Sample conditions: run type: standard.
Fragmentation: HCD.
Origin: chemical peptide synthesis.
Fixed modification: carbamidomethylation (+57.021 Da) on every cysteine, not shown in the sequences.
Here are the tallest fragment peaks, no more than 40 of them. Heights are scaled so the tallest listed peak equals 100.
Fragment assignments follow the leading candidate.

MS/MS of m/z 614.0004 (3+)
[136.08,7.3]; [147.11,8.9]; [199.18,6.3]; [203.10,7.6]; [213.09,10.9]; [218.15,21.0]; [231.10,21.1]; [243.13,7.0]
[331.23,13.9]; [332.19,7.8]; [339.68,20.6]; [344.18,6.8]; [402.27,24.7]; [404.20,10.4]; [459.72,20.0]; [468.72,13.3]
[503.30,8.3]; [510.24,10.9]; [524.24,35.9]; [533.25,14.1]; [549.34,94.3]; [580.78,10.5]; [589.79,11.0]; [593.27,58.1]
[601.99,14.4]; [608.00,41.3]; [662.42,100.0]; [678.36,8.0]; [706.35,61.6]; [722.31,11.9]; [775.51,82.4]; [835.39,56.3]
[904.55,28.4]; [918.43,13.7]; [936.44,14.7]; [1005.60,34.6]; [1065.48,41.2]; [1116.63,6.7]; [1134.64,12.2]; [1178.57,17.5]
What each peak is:
y1	147.11
y2	218.15
y3	331.23
y4	402.27
y5	549.34
y6	662.42
y7	775.51
y8	904.55
y9	1005.60
y9(2+)	503.30
y10	1134.64
b5	593.27
b6	706.35
b7	835.39
b8	936.44
b8(2+)	468.72
b9	1065.48
b9(2+)	533.25
b10	1178.57
b10(2+)	589.79
y10-H2O	1116.63
b8-H2O	918.43
b8-H2O(2+)	459.72
b9-H2O(2+)	524.24
b10-H2O(2+)	580.78
a6	678.36
parent-H2O(3+)	608.00
int. ET-CO	203.10
int. ET-H2O	213.09
int. ET	231.10
int. IE	243.13
int. IFA	332.19
int. IET	344.18
imm. Y	136.08
Sequence: GRESYIETELIFALAK
Probability: 99%
Elemental formula: C84H134N20O26
Monoisotopic mass: 1838.9778 Da
Precursor mass error: +0.8 ppm
Share of listed intensity explained: 93%